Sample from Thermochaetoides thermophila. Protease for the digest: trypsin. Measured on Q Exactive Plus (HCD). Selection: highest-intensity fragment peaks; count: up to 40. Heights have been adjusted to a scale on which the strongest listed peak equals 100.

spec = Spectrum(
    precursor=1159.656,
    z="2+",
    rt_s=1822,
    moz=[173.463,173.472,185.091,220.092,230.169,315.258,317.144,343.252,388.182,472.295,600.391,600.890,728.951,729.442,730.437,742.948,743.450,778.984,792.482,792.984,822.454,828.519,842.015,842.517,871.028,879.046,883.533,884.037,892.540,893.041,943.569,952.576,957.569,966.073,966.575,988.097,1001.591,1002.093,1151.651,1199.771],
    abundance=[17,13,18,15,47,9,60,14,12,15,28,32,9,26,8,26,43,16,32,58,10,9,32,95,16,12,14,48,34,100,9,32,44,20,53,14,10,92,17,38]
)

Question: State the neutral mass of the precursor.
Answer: (m/z − 1.00728) × 2 = 2317.297 Da.

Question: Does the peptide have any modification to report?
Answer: Yes. Mods: a TMT 6/10/11-plex tag on the N-terminus and a TMT 6/10/11-plex tag on K7.

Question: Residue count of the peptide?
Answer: It contains 18 residues.

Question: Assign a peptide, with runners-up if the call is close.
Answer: {"[TMT6plex]-IETGVLK[TMT6plex]PGMVVTFAPSN": 0.99}

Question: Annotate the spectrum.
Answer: b6 = 842.52 | y3 = 317.14 | b11(2+) isotope = 792.98 | cleaved tag = 230.17 | b10(2+) isotope = 743.45 | b7 = 1199.77 | b13(2+) = 892.54 | b11(2+) = 792.48 | b12(2+) = 842.02 | b10(2+) = 742.95 | b14(2+) = 966.07 | internal PS = 185.09 | b2 = 472.30 | y2 = 220.09 | b13-H2O(2+) = 883.53 | b1 = 343.25 | y4 = 388.18 | b15(2+) = 1001.59 | a1 = 315.26

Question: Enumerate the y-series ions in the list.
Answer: y2, y3 and y4.

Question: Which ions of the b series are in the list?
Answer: b1, b2, b6, b7, b10, b11, b12, b13, b14 and b15.

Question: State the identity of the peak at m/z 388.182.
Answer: m/z 388.182 is y4: the last 4 residues (APSN), charge 1+.

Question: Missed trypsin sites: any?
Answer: None.